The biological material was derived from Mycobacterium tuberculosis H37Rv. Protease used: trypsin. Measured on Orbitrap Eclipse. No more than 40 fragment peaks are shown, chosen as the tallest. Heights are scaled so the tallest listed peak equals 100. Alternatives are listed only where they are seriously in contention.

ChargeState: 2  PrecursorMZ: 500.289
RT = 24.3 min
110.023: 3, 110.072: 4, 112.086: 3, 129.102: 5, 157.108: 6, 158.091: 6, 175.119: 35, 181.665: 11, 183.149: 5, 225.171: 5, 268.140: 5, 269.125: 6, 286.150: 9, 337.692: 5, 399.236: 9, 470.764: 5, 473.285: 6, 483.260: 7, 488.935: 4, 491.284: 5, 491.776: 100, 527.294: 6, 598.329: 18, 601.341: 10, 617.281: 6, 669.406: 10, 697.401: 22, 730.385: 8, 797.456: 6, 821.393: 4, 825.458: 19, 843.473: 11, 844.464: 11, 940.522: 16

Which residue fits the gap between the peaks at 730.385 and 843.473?
They sit 113.088 apart, and that matches leucine or isoleucine (L/I) (residue mass 113.084).

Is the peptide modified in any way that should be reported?
None.

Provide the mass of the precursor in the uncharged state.
Take the m/z, subtract 1.00728, multiply what remains by 2, and you get 998.563 Da.

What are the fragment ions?
| m/z | ion |
|---|---|
| 175.119 | y1 +R |
| 473.285 | y4 +AVQ |
| 601.341 | y5 +Q |
| 730.385 | y6 +E |
| 843.473 | y7 +L |
| 399.236 | b3 +RLE |
| 527.294 | b4 +Q |
| 598.329 | b5 +A |
| 697.401 | b6 +V |
| 825.458 | b7 +Q |
| 157.108 | y1-H2O |
| 158.091 | y1-NH3 |
| 286.150 | y2-NH3 |
| 669.406 | a6 |
| 491.284 | prec-H2O++ |
| 491.776 | prec-NH3++ |
| 112.086 | imm(R-NH3) |

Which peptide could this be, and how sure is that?
RLEQAVQR
Conf.: 99%
Other contenders: none found